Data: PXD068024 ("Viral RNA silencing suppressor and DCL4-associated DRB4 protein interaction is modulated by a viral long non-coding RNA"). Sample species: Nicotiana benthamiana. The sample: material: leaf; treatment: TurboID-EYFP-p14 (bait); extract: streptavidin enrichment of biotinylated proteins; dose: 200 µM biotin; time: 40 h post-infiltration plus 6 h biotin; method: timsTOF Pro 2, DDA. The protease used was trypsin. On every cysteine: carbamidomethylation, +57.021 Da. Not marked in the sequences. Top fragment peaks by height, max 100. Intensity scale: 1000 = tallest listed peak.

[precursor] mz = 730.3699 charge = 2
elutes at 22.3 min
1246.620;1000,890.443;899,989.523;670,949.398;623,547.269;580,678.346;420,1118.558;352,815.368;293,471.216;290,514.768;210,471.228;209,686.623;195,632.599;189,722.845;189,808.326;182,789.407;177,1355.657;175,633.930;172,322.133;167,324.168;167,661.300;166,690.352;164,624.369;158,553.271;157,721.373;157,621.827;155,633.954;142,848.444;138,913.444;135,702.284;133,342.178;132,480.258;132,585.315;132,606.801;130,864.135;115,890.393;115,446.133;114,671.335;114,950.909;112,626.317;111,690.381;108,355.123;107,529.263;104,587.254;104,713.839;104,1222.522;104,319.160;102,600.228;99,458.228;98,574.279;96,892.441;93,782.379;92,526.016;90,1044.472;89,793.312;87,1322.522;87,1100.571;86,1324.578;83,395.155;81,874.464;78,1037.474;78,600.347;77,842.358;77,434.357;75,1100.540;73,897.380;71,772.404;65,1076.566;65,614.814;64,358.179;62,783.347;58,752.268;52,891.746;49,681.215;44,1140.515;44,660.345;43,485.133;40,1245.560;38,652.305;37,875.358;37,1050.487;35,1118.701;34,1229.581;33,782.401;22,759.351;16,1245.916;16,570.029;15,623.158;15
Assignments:
319.160 y(3)
547.269 y(5)
660.345 y(6)
789.407 y(7)
890.443 y(8)
989.523 y(9)
1118.558 y(10)
1246.620 y(11)
342.178 b(3)
471.216 b(4)
671.335 b(6)
529.263 y(5)-H2O
1100.540 y(10)-H2O
1229.581 y(11)-NH3
614.814 y(11)-H2O++
324.168 b(3)-H2O
553.271 b(5)-NH3
782.379 b(7)-H2O
783.347 b(7)-NH3
721.373 prec-H2O++
First choice: NVQEVTELDIDGK (confidence 0.99)
PTMs: none | Bonds covered: 8 of 12 | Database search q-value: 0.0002 | Residues whose order the peaks leave open: N1-V2, D9-I10, D11-K13